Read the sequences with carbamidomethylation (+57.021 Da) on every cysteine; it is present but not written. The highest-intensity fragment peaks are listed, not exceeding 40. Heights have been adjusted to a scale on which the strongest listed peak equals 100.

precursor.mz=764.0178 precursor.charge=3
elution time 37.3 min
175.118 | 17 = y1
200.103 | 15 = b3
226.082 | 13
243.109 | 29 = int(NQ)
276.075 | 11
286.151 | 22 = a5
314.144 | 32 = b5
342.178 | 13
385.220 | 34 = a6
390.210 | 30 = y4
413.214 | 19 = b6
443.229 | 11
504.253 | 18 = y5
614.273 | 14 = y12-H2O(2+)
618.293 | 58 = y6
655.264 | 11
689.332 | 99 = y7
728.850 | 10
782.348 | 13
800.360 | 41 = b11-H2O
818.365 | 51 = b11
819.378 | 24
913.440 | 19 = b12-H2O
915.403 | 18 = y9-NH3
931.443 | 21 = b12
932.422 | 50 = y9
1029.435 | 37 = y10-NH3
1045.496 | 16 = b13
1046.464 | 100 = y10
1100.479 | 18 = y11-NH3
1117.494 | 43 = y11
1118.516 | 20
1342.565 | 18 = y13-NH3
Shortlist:
1. AGAGGVGSSSSINQANNEANNGGTR (confidence 99%)
Elemental formula: C87H144N34O39; Monoisotopic mass: 2289.0330 Da; Share of listed intensity explained: 87%; Source protein: Uncharacterized protein (RvY_14963-1, A0A1D1W1H0); Species: Ramazzottius varieornatus; Observed mass: 2289.032 Da; Peptide ends: one end was not made by the enzyme; Stretches of unproven order: A1-A3, G7-S11, N17-E18, G22-T24

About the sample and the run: The study covers Ramazzottius varieornatus and Hypsibius exemplaris. The digest was prepared with trypsin. How were the spectra acquired? On Orbitrap Exploris 480, using HCD.